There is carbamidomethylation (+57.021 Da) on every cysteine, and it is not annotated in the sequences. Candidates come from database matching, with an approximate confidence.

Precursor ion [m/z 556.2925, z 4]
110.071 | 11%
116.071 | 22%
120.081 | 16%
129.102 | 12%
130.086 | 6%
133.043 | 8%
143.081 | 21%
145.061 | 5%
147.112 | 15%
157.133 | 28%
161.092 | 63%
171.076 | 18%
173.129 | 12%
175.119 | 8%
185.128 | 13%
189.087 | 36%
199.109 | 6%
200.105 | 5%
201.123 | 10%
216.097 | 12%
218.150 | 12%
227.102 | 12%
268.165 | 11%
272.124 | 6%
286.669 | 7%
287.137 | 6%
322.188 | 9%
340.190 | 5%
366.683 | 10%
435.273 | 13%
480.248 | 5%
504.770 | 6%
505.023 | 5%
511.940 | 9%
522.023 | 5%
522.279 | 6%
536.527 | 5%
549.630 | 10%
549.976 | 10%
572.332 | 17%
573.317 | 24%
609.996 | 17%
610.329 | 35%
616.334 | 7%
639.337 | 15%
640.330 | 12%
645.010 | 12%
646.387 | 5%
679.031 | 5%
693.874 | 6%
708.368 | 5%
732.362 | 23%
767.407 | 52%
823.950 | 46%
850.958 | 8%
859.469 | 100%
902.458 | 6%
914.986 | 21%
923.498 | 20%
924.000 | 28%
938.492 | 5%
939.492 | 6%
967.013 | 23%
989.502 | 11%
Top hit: TSTSQAIFRLQSGICHLFR
Confidence: 99%
Modifications: only the fixed ones | Molecular formula: C97H156N30O28S | Cleavages seen: 14 of 18 | From protein: Aspartate--tRNA ligase, cytoplasmic (Dars1, Q922B2) | Location: 189-207 | Species: Mus musculus | Observed mass: 2221.141 Da | Residues the ladder does not order: T1-S2, R9-Q11, G13-I14
Interpreted peaks:
110.071 | 11% <Imm-H>
116.071 | 22% <unknown>
120.081 | 16% <Imm-F>
129.102 | 12% <unknown>
130.086 | 6% <unknown>
133.043 | 8% <Imm-C(cam)>
143.081 | 21% <unknown>
145.061 | 5% <int. SG>
147.112 | 15% <unknown>
157.133 | 28% <int. AI-CO>
161.092 | 63% <a2>
171.076 | 18% <b2-H2O>
173.129 | 12% <unknown>
175.119 | 8% <y1>
185.128 | 13% <int. AI>
189.087 | 36% <b2>
199.109 | 6% <unknown>
200.105 | 5% <int. QA>
201.123 | 10% <unknown>
216.097 | 12% <int. SQ>
218.150 | 12% <unknown>
227.102 | 12% <unknown>
268.165 | 11% <unknown>
272.124 | 6% <b3-H2O>
286.669 | 7% <y4++>
287.137 | 6% <int. SQA>
322.188 | 9% <y2>
340.190 | 5% <unknown>
366.683 | 10% <y5++>
435.273 | 13% <y3>
480.248 | 5% <unknown>
504.770 | 6% <unknown>
505.023 | 5% <unknown>
511.940 | 9% <y12+++>
522.023 | 5% <unknown>
522.279 | 6% <unknown>
536.527 | 5% <unknown>
549.630 | 10% <y13+++>
549.976 | 10% <unknown>
572.332 | 17% <y4>
573.317 | 24% <y14+++>
609.996 | 17% <unknown>
610.329 | 35% <unknown>
616.334 | 7% <unknown>
639.337 | 15% <unknown>
640.330 | 12% <unknown>
645.010 | 12% <y16+++>
646.387 | 5% <unknown>
679.031 | 5% <unknown>
693.874 | 6% <y11++>
708.368 | 5% <unknown>
732.362 | 23% <y5>
767.407 | 52% <y12++>
823.950 | 46% <y13++>
850.958 | 8% <y14-NH3++>
859.469 | 100% <y14++>
902.458 | 6% <y7>
914.986 | 21% <y15-NH3++>
923.498 | 20% <y15++>
924.000 | 28% <y15++ isotope>
938.492 | 5% <unknown>
939.492 | 6% <unknown>
967.013 | 23% <y16++>
989.502 | 11% <y8>

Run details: Species in the dataset: Homo sapiens and Mus musculus. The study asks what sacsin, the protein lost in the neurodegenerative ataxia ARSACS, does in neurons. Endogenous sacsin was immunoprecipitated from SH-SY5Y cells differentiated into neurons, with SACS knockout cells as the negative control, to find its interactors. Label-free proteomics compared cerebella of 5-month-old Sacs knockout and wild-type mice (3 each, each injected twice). Sample details: strain: C57BL/6; material: cerebellum; genotype: wild type; extract: whole tissue lysate (8 M urea); method: Orbitrap Exploris 480. Protease: trypsin. Acquired with HCD fragmentation.